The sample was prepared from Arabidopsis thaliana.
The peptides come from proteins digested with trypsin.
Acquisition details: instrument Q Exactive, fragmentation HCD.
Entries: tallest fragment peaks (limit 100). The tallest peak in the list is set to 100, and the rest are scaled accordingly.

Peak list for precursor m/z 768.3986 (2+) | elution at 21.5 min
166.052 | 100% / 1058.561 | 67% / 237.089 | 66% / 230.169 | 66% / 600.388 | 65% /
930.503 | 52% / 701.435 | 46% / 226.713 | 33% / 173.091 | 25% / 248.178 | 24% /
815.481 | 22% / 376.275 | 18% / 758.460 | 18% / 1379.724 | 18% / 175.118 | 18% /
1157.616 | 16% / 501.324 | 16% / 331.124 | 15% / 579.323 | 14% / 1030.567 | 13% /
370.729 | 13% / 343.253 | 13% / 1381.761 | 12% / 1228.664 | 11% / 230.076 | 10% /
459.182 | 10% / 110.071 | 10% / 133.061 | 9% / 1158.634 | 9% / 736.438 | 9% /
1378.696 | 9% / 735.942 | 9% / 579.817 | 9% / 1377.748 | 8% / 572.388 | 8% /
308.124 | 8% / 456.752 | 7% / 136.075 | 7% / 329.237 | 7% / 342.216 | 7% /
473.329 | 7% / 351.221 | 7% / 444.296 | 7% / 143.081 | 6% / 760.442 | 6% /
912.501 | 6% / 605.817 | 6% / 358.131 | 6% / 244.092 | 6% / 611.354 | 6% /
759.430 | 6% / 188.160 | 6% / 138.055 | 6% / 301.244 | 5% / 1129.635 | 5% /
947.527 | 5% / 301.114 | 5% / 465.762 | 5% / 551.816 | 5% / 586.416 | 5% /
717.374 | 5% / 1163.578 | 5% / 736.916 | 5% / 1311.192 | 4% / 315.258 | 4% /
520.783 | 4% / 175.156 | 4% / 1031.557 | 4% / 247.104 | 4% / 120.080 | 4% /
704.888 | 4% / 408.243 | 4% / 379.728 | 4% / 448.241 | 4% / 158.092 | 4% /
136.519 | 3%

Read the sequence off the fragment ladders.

Given a precursor m/z of 768.3986 and a charge of 2+, the neutral mass equals 1534.783 Da.

y series, C-terminal residue first, counted from water plus a proton (19.018):
y1 166.052: +147.034 = M(+15.99)
y2 237.089: +71.037 = A
y3 308.124: +71.035 = A
Intact peptide (MH+) less the final y ion: 1227.67 = a gap that this step does not resolve

b ions: N-terminus first, starting mass one proton (1.007):
b1 343.253: +342.246 = L/I with the terminal +229.16
b2 444.296: +101.043 = T
b3 501.324: +57.028 = G
b4 600.388: +99.064 = V
b5 701.435: +101.047 = T
b6 758.460: +57.025 = G
b7 815.481: +57.021 = G
b8 930.503: +115.022 = D
b9 1058.561: +128.058 = Q
b10 1157.616: +99.055 = V
b11 1228.664: +71.048 = A
Last b ion to MH+ minus water: 289.12 = a gap that this step does not resolve

Matched to (tmt)-LTGVTGGDQVAAAM(ox), 1534.786 Da calc. These steps cannot tell L from I.

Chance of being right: 99%
Peak identities: 166.052 -> y1; 237.089 -> y2; 308.124 -> y3; 343.253 -> b1; 444.296 -> b2; 501.324 -> b3; 600.388 -> b4; 701.435 -> b5; 758.460 -> b6; 815.481 -> b7; 930.503 -> b8; 1058.561 -> b9; 1157.616 -> b10; 1228.664 -> b11; 173.091 -> y2-CH4SO; 912.501 -> b8-H2O; 315.258 -> a1; 473.329 -> a3; 572.388 -> a4; 1030.567 -> a9; 1129.635 -> a10; 143.081 -> internal-AA; 230.076 -> internal-GGD; 244.092 -> internal-DQ; 301.114 -> internal-GDQ; 331.124 -> internal-TGGD; 358.131 -> internal-GGDQ; 230.169 -> intact tag; 1031.557 -> a9 iso1; 1158.634 -> b10 iso1